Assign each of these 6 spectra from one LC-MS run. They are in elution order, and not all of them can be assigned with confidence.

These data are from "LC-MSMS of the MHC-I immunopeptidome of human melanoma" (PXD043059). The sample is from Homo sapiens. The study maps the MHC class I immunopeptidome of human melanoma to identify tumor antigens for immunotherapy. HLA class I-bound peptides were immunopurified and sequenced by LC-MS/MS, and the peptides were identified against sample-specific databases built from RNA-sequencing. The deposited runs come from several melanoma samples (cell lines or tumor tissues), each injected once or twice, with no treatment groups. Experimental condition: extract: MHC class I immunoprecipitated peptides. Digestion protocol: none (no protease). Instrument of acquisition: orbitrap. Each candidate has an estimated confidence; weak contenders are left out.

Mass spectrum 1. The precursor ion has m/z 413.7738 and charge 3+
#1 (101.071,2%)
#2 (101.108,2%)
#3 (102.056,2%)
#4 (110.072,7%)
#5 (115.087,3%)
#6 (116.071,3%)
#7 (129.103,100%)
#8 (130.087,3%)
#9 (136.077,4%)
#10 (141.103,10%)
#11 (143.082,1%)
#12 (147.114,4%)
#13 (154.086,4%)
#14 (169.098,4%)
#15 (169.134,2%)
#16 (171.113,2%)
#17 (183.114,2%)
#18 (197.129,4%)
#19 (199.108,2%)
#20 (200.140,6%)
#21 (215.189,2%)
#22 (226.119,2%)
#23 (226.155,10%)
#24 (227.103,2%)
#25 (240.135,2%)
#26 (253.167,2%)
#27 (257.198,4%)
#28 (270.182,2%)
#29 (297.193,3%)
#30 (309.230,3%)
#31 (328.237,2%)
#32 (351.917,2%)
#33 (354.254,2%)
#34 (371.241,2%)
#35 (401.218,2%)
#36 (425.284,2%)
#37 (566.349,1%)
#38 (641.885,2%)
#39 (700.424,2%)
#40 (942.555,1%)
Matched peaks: none made
Proposed peptide: no confident match

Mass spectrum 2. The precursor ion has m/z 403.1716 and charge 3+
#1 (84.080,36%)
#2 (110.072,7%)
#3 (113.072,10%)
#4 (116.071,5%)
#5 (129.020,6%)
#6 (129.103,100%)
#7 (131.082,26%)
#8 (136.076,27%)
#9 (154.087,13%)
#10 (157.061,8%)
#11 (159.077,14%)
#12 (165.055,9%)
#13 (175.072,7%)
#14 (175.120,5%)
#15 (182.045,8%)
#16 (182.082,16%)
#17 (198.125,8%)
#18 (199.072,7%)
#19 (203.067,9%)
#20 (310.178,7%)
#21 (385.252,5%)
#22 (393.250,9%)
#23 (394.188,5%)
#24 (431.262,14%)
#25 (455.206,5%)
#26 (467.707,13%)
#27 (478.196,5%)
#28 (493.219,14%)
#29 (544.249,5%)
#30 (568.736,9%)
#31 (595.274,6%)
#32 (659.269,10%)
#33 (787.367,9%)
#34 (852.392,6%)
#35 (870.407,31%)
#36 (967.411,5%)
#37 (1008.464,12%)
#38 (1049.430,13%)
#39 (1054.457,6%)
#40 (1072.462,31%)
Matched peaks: none made
Proposed peptide: unidentified

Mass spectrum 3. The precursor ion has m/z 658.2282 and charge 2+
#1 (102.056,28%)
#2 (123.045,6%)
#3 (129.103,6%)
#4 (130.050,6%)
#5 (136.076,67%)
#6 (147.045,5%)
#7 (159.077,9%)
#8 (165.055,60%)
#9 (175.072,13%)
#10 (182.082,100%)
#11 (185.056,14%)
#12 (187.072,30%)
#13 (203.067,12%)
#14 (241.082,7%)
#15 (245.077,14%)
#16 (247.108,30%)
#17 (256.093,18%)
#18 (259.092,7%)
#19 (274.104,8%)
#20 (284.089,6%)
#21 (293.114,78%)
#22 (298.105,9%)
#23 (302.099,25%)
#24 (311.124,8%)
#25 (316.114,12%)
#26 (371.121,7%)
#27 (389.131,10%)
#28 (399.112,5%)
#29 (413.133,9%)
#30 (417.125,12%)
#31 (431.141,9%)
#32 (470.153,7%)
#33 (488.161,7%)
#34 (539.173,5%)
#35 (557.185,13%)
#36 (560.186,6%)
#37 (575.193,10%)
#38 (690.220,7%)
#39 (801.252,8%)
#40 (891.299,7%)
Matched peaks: 182.082 is y1, 311.124 is y2, 203.067 is b2, 274.104 is b3, 389.131 is b4, 575.193 is b6, 690.220 is b7, 293.114 is y2-H2O, 185.056 is b2-H2O, 256.093 is b3-H2O, 371.121 is b4-H2O, 557.185 is b6-H2O, 801.252 is b8-H2O, 175.072 is a2, 159.077 is internal-SA, 187.072 is internal-AD, 241.082 is internal-EE-H2O, 245.077 is internal-ED, 259.092 is internal-EE, 284.089 is internal-DGE-H2O, 298.105 is internal-EGE-H2O, 302.099 is internal-DGE, 316.114 is internal-EGE, 417.125 is internal-DGED, 431.141 is internal-GEDE, 102.056 is imm. E, 136.076 is imm. Y
Proposed peptide: DSADGEDEGEEY
Reliability: firm
Monoisotopic mass: 1314.4372 Da | Bonds covered: 7 of 11 | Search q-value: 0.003 | Protein: Tubulin alpha-1C chain (TUBA1C, Q9BQE3) | Protein positions: 438-449 | Taxon: Homo sapiens

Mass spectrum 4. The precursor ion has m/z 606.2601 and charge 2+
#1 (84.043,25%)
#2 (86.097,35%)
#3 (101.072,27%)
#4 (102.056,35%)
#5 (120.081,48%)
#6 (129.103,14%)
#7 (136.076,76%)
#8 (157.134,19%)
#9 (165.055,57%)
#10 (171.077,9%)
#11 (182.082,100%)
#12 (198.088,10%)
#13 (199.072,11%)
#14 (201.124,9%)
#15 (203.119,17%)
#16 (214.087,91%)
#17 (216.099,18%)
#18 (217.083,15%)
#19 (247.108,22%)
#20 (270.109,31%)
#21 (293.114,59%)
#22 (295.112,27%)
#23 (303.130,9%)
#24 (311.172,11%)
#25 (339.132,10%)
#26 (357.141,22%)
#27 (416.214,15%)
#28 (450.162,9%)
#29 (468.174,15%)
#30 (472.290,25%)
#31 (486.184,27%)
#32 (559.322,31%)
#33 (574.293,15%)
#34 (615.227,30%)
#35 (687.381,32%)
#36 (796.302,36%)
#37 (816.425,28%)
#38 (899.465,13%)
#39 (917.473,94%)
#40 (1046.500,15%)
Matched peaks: 182.082 is y1, 796.302 is y7, 201.124 is b2, 416.214 is b4, 293.114 is y2-H2O, 311.172 is b3-H2O, 270.109 is internal-PGD, 303.130 is internal-SQS, 357.141 is internal-SPGD, 486.184 is internal-PGDSE, 615.227 is internal-PGDSEE, 84.043 is imm. E-H2O, 86.097 is imm. L/I, 101.072 is imm. Q, 102.056 is imm. E, 136.076 is imm. Y
Proposed peptide: LSQSPGDSEEY
Reliability: good
Monoisotopic mass: 1210.4990 Da | Bonds covered: 3 of 10 | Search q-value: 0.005 | Protein: Natural resistance-associated macrophage protein 2 (SLC11A2, P49281) | Protein positions: 36-46 | Taxon: Homo sapiens

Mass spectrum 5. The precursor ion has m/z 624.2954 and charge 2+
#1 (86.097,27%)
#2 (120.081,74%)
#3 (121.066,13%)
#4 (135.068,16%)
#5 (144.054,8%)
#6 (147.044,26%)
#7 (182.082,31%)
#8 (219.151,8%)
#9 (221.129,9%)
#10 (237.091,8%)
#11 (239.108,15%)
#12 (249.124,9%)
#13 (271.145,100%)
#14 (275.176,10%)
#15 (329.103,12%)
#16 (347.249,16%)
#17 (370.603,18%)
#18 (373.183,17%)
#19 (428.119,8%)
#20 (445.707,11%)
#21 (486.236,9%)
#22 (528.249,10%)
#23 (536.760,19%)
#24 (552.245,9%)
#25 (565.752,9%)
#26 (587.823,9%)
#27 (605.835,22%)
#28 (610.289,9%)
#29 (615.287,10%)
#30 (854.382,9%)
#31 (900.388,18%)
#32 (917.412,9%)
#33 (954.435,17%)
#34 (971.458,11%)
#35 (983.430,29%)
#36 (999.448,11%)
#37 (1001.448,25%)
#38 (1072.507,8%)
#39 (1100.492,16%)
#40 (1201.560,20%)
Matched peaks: none made
Proposed peptide: no confident match

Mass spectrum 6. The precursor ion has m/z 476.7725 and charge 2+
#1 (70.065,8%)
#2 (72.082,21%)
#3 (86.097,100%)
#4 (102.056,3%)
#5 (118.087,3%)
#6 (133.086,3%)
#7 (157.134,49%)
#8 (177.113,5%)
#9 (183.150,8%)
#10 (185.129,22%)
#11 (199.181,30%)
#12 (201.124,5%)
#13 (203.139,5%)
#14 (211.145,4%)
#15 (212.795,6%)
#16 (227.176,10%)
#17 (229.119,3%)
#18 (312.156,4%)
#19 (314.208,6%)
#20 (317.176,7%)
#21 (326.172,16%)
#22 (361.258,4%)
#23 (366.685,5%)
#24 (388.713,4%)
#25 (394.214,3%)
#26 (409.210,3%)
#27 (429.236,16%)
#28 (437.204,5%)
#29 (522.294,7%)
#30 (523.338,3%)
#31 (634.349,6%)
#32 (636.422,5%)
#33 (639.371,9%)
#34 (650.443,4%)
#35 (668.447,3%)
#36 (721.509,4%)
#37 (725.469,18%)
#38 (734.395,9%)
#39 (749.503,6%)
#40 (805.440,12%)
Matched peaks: none made
Proposed peptide: no peptide assigned